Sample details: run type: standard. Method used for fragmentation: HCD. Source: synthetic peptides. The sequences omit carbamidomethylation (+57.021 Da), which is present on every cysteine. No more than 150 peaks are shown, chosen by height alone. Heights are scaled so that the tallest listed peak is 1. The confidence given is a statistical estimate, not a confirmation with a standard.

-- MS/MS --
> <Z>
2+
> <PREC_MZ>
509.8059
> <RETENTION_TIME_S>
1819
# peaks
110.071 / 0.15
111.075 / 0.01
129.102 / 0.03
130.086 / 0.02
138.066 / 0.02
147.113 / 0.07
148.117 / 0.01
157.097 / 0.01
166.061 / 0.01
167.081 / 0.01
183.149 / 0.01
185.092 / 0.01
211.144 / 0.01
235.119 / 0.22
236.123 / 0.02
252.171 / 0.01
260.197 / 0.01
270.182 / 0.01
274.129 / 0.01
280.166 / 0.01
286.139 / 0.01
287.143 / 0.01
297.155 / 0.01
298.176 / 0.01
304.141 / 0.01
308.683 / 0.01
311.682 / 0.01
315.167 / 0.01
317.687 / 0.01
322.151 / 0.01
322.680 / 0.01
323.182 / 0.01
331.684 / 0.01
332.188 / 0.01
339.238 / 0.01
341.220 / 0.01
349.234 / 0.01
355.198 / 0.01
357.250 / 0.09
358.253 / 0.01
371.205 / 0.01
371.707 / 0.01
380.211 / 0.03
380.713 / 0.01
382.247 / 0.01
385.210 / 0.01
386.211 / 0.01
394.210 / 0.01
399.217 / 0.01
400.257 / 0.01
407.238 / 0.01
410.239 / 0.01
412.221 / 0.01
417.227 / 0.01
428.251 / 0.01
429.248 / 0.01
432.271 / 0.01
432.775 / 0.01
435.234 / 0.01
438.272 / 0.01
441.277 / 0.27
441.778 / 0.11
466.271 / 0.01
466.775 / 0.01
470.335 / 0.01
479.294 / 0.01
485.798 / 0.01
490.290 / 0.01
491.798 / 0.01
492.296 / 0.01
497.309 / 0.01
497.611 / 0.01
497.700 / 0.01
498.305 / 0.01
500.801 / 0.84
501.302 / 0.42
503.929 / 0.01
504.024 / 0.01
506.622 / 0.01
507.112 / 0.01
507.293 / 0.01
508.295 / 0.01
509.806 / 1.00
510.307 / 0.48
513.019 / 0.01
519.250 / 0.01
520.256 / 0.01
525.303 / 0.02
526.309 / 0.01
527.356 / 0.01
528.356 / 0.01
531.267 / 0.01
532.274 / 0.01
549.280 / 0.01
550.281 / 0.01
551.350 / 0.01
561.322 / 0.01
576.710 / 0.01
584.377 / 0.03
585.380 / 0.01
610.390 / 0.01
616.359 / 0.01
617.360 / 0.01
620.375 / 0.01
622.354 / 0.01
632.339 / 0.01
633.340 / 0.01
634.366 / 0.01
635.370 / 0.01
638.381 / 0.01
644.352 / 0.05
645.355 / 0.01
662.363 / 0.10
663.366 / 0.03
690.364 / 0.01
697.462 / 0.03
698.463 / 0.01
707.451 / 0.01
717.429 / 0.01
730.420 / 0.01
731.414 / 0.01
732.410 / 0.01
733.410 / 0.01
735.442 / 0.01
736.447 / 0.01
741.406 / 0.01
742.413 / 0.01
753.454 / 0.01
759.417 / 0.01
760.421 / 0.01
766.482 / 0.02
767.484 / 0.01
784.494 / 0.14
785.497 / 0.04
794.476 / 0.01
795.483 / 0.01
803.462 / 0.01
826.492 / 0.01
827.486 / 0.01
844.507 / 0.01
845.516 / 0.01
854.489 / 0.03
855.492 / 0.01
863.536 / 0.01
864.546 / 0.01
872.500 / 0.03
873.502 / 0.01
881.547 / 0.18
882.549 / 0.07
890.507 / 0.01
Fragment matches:
mz,ion
147.113,y1
260.197,y2
357.250,y3
470.335,y4
527.356,y5
584.377,y6
697.462,y7
349.234,y7++
784.494,y8
881.547,y9
441.277,y9++
235.119,b2
322.151,b3
435.234,b4
549.280,b6
662.363,b7
331.684,b7++
759.417,b8
380.211,b8++
872.500,b9
129.102,y1-H2O
130.086,y1-NH3
339.238,y3-H2O
766.482,y8-H2O
863.536,y9-H2O
432.271,y9-H2O++
304.141,b3-H2O
417.227,b4-H2O
531.267,b6-H2O
644.352,b7-H2O
322.680,b7-H2O++
741.406,b8-H2O
371.205,b8-H2O++
854.489,b9-H2O
407.238,a4
634.366,a7
844.507,a9
500.801,parent-H2O++
509.806,parent++
157.097,PS-CO internal
167.081,PS-H2O internal
183.149,LP-CO internal
185.092,PS internal
211.144,LP internal
280.166,PSL-H2O internal
298.176,PSL internal
315.167,SLGG internal
341.220,LGGL internal
355.198,PSLG internal
412.221,PSLGG internal
525.303,PSLGGL internal
110.071,imm(H)
111.075,imm(H) isotope
148.117,y1 isotope
236.123,b2 isotope
323.182,b7-H2O++ isotope
332.188,b7++ isotope
358.253,y3 isotope
371.707,b8-H2O++ isotope
380.713,b8++ isotope
432.775,y9-H2O++ isotope
441.778,y9++ isotope
501.302,parent-H2O++ isotope
510.307,parent++ isotope
526.309,PSLGGL internal isotope
528.356,y5 isotope
532.274,b6-H2O isotope
550.281,b6 isotope
585.380,y6 isotope
635.370,a7 isotope
645.355,b7-H2O isotope
663.366,b7 isotope
698.463,y7 isotope
742.413,b8-H2O isotope
760.421,b8 isotope
767.484,y8-H2O isotope
785.497,y8 isotope
845.516,a9 isotope
855.492,b9-H2O isotope
864.546,y9-H2O isotope
873.502,b9 isotope
882.549,y9 isotope
Sequence: HPSLGGLPIK, probability 99%
Mods: none | Monoisotopic mass: 1017.5971 Da | Mass error: +0.1 ppm | Residues the ladder does not order: none